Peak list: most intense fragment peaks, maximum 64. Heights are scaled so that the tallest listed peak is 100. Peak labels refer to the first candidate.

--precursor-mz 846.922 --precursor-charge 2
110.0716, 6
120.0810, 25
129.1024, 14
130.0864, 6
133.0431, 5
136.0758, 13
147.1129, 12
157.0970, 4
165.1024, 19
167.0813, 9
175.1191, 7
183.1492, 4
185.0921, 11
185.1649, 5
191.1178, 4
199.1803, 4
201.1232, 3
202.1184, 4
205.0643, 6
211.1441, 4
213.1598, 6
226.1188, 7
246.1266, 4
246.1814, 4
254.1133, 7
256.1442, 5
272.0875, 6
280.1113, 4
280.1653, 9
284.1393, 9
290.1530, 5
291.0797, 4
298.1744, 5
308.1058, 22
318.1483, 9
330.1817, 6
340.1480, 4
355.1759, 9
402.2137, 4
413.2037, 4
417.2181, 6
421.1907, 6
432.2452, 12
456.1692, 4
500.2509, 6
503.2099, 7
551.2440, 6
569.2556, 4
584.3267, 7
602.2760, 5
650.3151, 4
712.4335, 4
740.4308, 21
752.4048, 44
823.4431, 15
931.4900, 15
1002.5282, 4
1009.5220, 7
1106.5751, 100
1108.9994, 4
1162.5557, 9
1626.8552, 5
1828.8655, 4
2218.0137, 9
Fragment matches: 175.12 [y1+]; 226.12 [int. PAG]; 272.09 [b3-H2O+]; 280.17 [int. PSL-H2O]; 298.17 [int. PSL]; 355.18 [int. PWA]; 456.17 [b5-H2O+]; 569.26 [b6-H2O+]; 752.40 [y8+]; 823.44 [y9+]; 1009.52 [y10+]; 1106.58 [y11+]
Interpretation: DSSPSLPWAPAPAGPSR (prob. 90%)
PTMs: none
Elemental formula: C75H113N21O24
Matched intensity: 36%
Cleavages seen: 5 of 16
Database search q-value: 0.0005
Order not shown by the fragments: D1-L6, P10-S16

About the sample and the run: The study covers Spodoptera frugiperda and Trichoplusia ni. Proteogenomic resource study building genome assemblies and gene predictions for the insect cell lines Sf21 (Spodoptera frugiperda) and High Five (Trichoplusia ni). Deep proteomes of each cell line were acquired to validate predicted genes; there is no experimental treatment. Sample conditions: strain: Sf21; material: cells; extract: tryptic peptides, high pH reversed-phase prefractionated; method: MaxQuant Andromeda peak list, HCD FTMS. The enzyme used for digestion was trypsin. Fragment peaks have been charge-reduced to 1+ wherever their charge could be determined.